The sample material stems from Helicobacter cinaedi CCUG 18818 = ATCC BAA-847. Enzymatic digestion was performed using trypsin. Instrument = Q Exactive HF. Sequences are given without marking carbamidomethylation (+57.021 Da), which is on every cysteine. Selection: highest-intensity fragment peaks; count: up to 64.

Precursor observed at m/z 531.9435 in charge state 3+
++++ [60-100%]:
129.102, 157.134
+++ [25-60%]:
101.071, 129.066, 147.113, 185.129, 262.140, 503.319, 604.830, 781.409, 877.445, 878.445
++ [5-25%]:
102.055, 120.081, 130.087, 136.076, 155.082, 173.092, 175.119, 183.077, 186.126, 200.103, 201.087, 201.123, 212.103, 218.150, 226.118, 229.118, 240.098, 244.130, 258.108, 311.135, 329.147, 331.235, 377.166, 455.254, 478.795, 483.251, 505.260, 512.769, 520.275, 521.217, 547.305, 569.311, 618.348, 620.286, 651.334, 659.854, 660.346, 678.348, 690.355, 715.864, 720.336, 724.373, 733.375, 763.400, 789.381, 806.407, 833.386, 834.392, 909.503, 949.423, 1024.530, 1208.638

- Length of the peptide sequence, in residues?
  Residue count: 14.

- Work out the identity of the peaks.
  * 147.113 = y1 +K
* 262.140 = y2 +D
* 377.166 = y3 +D
* 505.260 = y4 +K
* 618.348 = y5 +I
* 781.409 = y6 +Y
* 909.503 = y7 +K
* 455.254 = y7++
* 1024.530 = y8 +D
* 512.769 = y8++
* 569.311 = y9++ +I
* 604.830 = y10++ +A
* 733.375 = y12++ +EQ
* 129.066 = b2 +GA
* 258.108 = b3 +E
* 129.102 = y1-H2O
* 130.087 = y1-NH3
* 244.130 = y2-H2O
* 763.400 = y6-H2O
* 659.854 = y11-H2O++
* 660.346 = y11-NH3++
* 724.373 = y12-H2O++
* 240.098 = b3-H2O
* 101.071 = a2
* 157.134 = internal AI-CO
* 173.092 = internal AE-CO
* 183.077 = internal AE-H2O
* 185.129 = internal AI
* 200.103 = internal QA
* 201.087 = internal AE
* 201.123 = internal ID-CO
* 229.118 = internal ID
* 311.135 = internal AEQ-H2O
* 329.147 = internal AEQ
* 520.275 = internal IDKY
* 102.055 = E immonium
* 136.076 = Y immonium

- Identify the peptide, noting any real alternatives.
  GAEQAIDKYIKDDK
Confidence: 99%

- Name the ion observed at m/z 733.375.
  Peak at m/z 733.375, assigned y12++: the last 12 residues (EQAIDKYIKDDK), charge 2+.

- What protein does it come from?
  Outer membrane protein (HCBAA847_0116, A0AAI8QF96), residues 654 to 667; it is shared, with other genes numbering 1.

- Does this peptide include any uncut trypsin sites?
  The sequence shows 2: after K8 and K11.

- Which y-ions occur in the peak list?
  y1, y2, y3, y4, y5, y6, y7, y8, y9, y10 and y12.